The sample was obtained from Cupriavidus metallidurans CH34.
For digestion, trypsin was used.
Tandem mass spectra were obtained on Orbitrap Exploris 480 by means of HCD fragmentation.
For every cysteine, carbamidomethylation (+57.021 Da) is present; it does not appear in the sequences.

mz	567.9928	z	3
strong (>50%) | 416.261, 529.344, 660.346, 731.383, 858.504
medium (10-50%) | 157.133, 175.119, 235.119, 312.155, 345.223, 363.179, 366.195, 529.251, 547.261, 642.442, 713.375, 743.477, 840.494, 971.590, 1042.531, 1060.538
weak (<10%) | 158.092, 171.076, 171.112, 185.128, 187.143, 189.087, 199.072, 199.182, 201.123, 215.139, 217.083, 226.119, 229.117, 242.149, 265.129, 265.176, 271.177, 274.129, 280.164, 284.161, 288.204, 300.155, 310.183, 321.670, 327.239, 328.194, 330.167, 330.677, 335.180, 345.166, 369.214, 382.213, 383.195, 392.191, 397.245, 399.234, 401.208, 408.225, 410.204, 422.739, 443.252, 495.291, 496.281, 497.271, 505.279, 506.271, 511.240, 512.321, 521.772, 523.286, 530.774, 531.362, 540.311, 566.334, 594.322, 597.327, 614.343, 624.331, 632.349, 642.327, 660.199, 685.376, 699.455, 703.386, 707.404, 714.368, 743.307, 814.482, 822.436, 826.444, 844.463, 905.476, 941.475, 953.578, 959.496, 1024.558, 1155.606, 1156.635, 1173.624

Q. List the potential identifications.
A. HPGAPSLALDTLIAGLR - 99%

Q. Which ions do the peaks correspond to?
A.
529.344,y5
731.383,b8
416.261,y4
858.504,y8
660.346,b7
743.477,y7
235.119,b2
345.223,y3
175.119,y1
547.261,b6
529.251,b6-H2O
971.590,y9
840.494,y8-H2O
366.195,b8++
1042.531,b11-H2O
312.155,int. LDT-H2O
713.375,b8-H2O
363.179,b4
157.133,int. LA-CO
1060.538,b11
953.578,y9-H2O
399.234,y4-NH3
844.463,b9
185.128,int. LA
274.129,b3-H2O
703.386,a8
959.496,b10
328.194,y3-NH3
330.167,int. LDT
158.092,y1-NH3
229.117,int. LD
300.155,int. ALD
242.149,int. IAG
632.349,a7
217.083,int. DT
187.143,int. TL-CO
941.475,b10-H2O
321.670,b7-H2O++
226.119,int. PGA
521.772,b11-H2O++
330.677,b7++
530.774,b11++
523.286,int. PGAPSL
199.072,int. DT-H2O
215.139,int. TL
410.204,int. PGAPS
369.214,int. APSL
1173.624,b12
345.166,b4-H2O
422.739,b9++
271.177,y2-NH3
288.204,y2
189.087,int. DT-CO
512.321,y5-NH3
597.327,int. PSLALD
171.112,int. GL
1155.606,b12-H2O
201.123,int. SL
265.129,b6-H2O++
443.252,int. LDTL
265.176,y5++
335.180,a4

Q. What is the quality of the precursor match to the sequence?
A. Error in ppm: -0.5 (calculated m/z 567.9931).

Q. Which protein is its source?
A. Pyrrolidone-carboxylate peptidase (pcp1, Q1LSC3), residues 185 to 201.

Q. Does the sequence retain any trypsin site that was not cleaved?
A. Zero.